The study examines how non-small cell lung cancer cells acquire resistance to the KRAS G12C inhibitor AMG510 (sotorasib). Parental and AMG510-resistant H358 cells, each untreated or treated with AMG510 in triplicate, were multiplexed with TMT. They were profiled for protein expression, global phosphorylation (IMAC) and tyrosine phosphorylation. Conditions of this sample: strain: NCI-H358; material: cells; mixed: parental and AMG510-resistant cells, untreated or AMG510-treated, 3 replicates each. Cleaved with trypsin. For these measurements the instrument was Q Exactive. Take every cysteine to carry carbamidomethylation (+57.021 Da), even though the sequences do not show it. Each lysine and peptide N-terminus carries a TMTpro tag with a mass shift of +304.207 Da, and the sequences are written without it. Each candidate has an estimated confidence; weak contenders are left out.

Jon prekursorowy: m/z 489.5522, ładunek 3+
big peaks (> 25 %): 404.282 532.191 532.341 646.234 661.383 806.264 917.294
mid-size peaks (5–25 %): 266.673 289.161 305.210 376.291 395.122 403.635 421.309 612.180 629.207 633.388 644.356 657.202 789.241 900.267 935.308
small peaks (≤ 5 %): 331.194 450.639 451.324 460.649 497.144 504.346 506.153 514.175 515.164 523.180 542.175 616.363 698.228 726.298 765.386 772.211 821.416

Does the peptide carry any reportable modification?
Yes. To report: phosphorylation on Y6.

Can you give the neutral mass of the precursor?
It is 1465.635 Da, since (m/z − 1.00728) × 3 gives that value.

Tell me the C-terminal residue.
Arginine [R].

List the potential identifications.
VQECNY[Phospho]NR - 0.99

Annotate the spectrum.
289.161 y2, 376.291 a1, 395.122 y5-17^2, 403.635 y5^2, 404.282 b1, 504.346 a2, 515.164 y3-17, 523.180 y7-18^2, 532.191 y3, 532.341 b2, 629.207 y4-17, 633.388 a3, 644.356 b3-17, 646.234 y4, 661.383 b3, 789.241 y5-17, 806.264 y5, 821.416 b4, 917.294 y6-18, 935.308 y6

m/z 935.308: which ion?
m/z 935.308 = y6; the last 6 residues (ECNYNR), charge 1+.